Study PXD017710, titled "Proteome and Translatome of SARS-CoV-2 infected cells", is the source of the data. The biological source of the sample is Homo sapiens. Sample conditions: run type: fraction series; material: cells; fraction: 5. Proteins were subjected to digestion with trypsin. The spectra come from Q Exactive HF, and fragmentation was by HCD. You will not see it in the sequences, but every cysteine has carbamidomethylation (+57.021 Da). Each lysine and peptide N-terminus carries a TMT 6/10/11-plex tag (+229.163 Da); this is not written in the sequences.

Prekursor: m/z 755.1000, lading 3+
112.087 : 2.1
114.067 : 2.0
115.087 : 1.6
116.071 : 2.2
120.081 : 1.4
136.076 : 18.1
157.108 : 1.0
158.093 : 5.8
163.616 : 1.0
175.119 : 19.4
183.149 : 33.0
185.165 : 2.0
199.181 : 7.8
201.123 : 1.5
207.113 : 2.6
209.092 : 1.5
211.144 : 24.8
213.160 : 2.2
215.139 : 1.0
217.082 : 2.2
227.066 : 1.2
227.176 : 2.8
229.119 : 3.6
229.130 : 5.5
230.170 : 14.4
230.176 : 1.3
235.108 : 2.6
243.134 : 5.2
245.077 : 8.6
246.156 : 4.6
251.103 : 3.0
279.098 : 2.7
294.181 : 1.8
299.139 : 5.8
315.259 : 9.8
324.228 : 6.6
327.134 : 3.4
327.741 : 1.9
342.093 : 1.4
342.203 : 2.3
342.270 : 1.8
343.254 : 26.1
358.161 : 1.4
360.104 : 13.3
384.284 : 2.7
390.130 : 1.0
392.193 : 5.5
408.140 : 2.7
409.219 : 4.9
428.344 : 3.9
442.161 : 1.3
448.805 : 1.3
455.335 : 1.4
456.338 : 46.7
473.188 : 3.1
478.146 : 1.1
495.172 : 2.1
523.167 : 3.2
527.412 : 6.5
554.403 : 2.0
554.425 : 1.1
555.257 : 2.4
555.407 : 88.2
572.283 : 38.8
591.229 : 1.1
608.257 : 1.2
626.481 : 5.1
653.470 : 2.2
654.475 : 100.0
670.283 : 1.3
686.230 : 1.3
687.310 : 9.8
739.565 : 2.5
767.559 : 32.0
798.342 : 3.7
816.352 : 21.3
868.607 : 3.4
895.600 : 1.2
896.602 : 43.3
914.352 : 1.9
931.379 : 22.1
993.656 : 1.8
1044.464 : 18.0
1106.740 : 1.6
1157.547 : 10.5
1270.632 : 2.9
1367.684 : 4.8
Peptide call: ILVVIEPLLIDEDYYAR
Probability correct: 0.99
Other contenders: none in contention
Modifications: only the fixed ones
Calculated monoisotopic mass: 2262.2714 Da
Precursor mass error: +3.0 ppm
Share of listed intensity explained: 95%
Bonds covered: 16 of 16
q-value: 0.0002
Stretches of unproven order: none
Ions assigned:
y1 175.119
y2 246.156
y3 409.219
y4 572.283
y5 687.310
y6 816.352
y7 931.379
y8 1044.464
y9 1157.547
y10 1270.632
y11 1367.684
b1 343.254
b2 456.338
b3 555.407
b4 654.475
b5 767.559
b6 896.602
b7 993.656
b8 1106.740
y1-H2O 157.108
y1-NH3 158.093
y2-NH3 229.130
y3-NH3 392.193
y4-NH3 555.257
y5-NH3 670.283
y6-H2O 798.342
y7-NH3 914.352
a1 315.259
a2 428.344
a3 527.412
a4 626.481
a5 739.565
a6 868.607
int PL-CO 183.149
int LV-CO 185.165
int LL-CO 199.181
int ID-CO 201.123
int YA-CO 207.113
int PL 211.144
int LV 213.160
int IE-CO 215.139
int DE-CO 217.082
int DE-H2O 227.066
int LL 227.176
int ID 229.119
int YA 235.108
int IE 243.134
int DE 245.077
int DY-CO 251.103
int DY 279.098
int YY-CO 299.139
int PLL 324.228
int YY 327.134
int DED-H2O 342.093
int VIE 342.203
int IDE 358.161
int DED 360.104
int EDY-H2O 390.130
int EDY 408.140
int DYY 442.161
int IDED 473.188
int DEDY 523.167
immonium R-NH3 112.087
immonium Y 136.076
whole tag 230.170